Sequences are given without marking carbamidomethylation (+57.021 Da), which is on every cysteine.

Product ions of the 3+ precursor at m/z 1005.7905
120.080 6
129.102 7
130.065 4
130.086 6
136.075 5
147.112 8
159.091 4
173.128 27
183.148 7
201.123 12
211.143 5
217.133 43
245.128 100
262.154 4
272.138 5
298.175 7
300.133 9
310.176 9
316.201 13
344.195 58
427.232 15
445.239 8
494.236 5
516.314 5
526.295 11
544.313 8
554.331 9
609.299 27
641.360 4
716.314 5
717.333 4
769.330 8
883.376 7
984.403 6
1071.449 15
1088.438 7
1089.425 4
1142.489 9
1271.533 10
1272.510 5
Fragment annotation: y1 +K at 147.112, y2 +Y at 310.176, y4 +PW[+15.9949] at 609.299, y5 +C at 769.330, y6 +N at 883.376, y8 +ST at 1071.449, y9 +A at 1142.489, y10 +E at 1271.533, b2 +TV at 201.123, b3 +P at 298.175, b4 +F at 445.239, b5 +V at 544.313, b6 +P at 641.360, y1-H2O at 129.102, y1-NH3 at 130.086, y3-H2O at 494.236, b4-H2O at 427.232, b5-H2O at 526.295, a2 at 173.128, a5 at 516.314, int PI-CO at 183.148, int PI at 211.143, int PF-CO at 217.133, int PF at 245.128, int PW[+15.9949]-CO at 272.138, int PW[+15.9949] at 300.133, int VPF at 344.195, int PFVPI at 554.331, imm. F at 120.080, imm. Y at 136.075, imm. W at 159.091
Best match: TVPFVPISGWNGDNM[+15.9949]IEASTNCPW[+15.9949]YK (30%); else TVPFVPISGWNGDNM[+15.9949]IEASTNCP[+15.9949]WYK (30%); else TVPFVPISGW[+15.9949]NGDNMIEASTNCPW[+15.9949]YK (5%)
These differ only in where the modification sits.

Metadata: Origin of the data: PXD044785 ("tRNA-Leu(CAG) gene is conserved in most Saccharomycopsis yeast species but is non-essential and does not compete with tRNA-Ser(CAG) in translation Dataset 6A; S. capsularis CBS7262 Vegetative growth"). Origin (species): Saccharomycopsis capsularis. Conditions of this sample: strain: CBS7262; material: cells; time: vegetative growth, 3 days; medium: YPD agar. The sample was digested using trypsin. The instrument in this experiment was Q Exactive; ions were fragmented by HCD.